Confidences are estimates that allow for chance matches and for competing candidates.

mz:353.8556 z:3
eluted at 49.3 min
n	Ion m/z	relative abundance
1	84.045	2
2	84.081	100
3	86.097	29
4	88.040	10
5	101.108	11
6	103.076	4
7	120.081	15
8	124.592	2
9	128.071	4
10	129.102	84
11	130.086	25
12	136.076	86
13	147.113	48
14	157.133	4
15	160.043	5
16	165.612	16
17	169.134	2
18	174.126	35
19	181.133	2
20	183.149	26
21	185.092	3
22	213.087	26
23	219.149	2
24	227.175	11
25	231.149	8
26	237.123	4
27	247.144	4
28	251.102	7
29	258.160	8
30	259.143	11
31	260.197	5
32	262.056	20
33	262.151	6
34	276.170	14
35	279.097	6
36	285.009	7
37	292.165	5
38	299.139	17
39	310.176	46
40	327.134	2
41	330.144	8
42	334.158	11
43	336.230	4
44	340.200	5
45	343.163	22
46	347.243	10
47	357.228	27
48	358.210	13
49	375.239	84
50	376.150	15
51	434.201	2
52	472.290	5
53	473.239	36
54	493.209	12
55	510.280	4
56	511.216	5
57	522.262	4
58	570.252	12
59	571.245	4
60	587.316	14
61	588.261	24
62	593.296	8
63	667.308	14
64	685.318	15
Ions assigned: y1 +K 147.113, y2 +Y 310.176, y3 +Y 473.239, y3(2+) 237.123, y4 +D 588.261, y5 +P 685.318, y5(2+) 343.163, b2 +KF 276.170, b3 +V 375.239, b4 +P 472.290, b5 +D 587.316, y1-H2O 129.102, y1-NH3 130.086, y2-H2O 292.165, y4-H2O 570.252, y5-H2O 667.308, y5-H2O(2+) 334.158, b2-H2O 258.160, b2-NH3 259.143, b3-H2O 357.228, b3-NH3 358.210, a1 101.108, a3 347.243, internal-PD-CO 185.092, internal-PD 213.087, internal-FV-CO 219.149, internal-FV 247.144, internal-DY-CO 251.102, internal-DY 279.097, internal-YY-CO 299.139, internal-YY 327.134, internal-PDY 376.150, Imm-K-NH3 84.081, Imm-D 88.040, Imm-F 120.081, Imm-Y 136.076
Suggested sequence: KFVPDYYK (99%)
Mods: none; Matched intensity: 77%; Stretches of unproven order: K1-F2

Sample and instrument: Biological source: Homo sapiens. Digestion was done with trypsin. Fragmentation used: HCD.